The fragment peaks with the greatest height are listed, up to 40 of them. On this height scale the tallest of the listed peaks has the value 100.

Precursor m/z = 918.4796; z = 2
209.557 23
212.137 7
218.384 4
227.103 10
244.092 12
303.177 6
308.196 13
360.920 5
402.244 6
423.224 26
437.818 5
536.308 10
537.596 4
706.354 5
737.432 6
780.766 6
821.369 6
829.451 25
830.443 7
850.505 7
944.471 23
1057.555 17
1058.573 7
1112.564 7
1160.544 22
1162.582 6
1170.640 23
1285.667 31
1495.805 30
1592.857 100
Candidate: DGAPPIDLIDGEQLVQR, probability 99%
Cleavages seen: 9 of 16; Protein match: Restriction endonuclease (L3556_08735, A0ABT6EZG8); Order not shown by the fragments: D1-A3, P5-I6, G11-L14, Q16-R17
Explained peaks:
- 244.092: b3
- 303.177: y2
- 308.196: internal-PPI
- 402.244: y3
- 423.224: internal-PPID
- 536.308: internal-PPIDL
- 829.451: y7
- 944.471: y8
- 1057.555: y9
- 1170.640: y10
- 1285.667: y11
- 1495.805: y13
- 1592.857: y14

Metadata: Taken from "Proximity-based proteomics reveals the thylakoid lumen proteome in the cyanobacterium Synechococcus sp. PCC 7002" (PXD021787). Species in the dataset: Synechococcus sp. and Picosynechococcus sp. PCC 7002. Experimental condition: strain: PCC 7002; material: cells; medium: A+ medium, 37 °C, continuous light; treatment: biotin-phenol 2.5 mM 30 min then H2O2 10 mM 1 min (APEX2 labelling); extract: streptavidin enrichment of biotinylated proteins, on-bead trypsin digest. Proteins were subjected to digestion with trypsin. The instrument used was Q Exactive HF-X. The peak lists were processed by MaxQuant, which moves fragments of known charge to their 1+ m/z.